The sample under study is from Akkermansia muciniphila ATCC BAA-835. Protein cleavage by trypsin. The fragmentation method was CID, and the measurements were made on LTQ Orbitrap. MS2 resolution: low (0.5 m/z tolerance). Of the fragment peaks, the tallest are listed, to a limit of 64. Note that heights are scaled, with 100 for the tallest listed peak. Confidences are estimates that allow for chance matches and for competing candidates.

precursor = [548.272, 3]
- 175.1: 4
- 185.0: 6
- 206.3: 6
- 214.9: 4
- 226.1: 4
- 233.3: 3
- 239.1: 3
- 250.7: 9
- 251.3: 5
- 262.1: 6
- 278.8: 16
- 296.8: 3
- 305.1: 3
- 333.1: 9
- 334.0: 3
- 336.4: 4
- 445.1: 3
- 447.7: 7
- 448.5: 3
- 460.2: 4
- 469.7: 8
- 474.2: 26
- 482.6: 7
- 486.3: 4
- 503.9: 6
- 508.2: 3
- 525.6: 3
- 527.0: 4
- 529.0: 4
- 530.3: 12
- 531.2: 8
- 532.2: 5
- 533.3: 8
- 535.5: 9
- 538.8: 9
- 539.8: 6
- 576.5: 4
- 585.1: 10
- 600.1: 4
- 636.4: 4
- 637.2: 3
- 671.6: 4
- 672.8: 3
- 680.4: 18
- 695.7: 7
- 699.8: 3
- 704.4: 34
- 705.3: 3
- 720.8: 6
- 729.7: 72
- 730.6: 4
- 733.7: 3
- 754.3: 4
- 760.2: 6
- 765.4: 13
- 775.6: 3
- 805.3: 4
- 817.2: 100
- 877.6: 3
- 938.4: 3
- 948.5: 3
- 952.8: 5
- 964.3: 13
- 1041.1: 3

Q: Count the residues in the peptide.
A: Residue count: 14.

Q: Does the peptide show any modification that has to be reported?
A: Yes (carbamidomethylation on C9).

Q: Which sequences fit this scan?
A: LAVKPQWDC(+57.02)APSRD
Conf.: 99%

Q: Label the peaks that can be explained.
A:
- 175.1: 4 none
- 185.0: 6 b2
- 206.3: 6 none
- 214.9: 4 none
- 226.1: 4 none
- 233.3: 3 none
- 239.1: 3 none
- 250.7: 9 none
- 251.3: 5 none
- 262.1: 6 none
- 278.8: 16 none
- 296.8: 3 none
- 305.1: 3 none
- 333.1: 9 none
- 334.0: 3 none
- 336.4: 4 none
- 445.1: 3 none
- 447.7: 7 none
- 448.5: 3 none
- 460.2: 4 none
- 469.7: 8 b8(2+)
- 474.2: 26 y4
- 482.6: 7 none
- 486.3: 4 none
- 503.9: 6 none
- 508.2: 3 none
- 525.6: 3 none
- 527.0: 4 none
- 529.0: 4 none
- 530.3: 12 none
- 531.2: 8 none
- 532.2: 5 none
- 533.3: 8 none
- 535.5: 9 none
- 538.8: 9 none
- 539.8: 6 none
- 576.5: 4 none
- 585.1: 10 b10(2+)
- 600.1: 4 none
- 636.4: 4 none
- 637.2: 3 none
- 671.6: 4 none
- 672.8: 3 none
- 680.4: 18 y11(2+)
- 695.7: 7 none
- 699.8: 3 none
- 704.4: 34 none
- 705.3: 3 none
- 720.8: 6 none
- 729.7: 72 y12(2+)
- 730.6: 4 none
- 733.7: 3 none
- 754.3: 4 none
- 760.2: 6 none
- 765.4: 13 y13(2+)
- 775.6: 3 none
- 805.3: 4 none
- 817.2: 100 none
- 877.6: 3 none
- 938.4: 3 b8
- 948.5: 3 none
- 952.8: 5 none
- 964.3: 13 none
- 1041.1: 3 none

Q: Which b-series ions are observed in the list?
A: b2, b8 and b10.

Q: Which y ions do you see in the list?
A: y4, y11, y12 and y13.

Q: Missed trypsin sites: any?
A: Yes, 1; the enzyme did not cut after R13.

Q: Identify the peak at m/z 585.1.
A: The ion b10(2+) accounts for m/z 585.1: the first 10 residues (LAVKPQWDCA), charge 2+.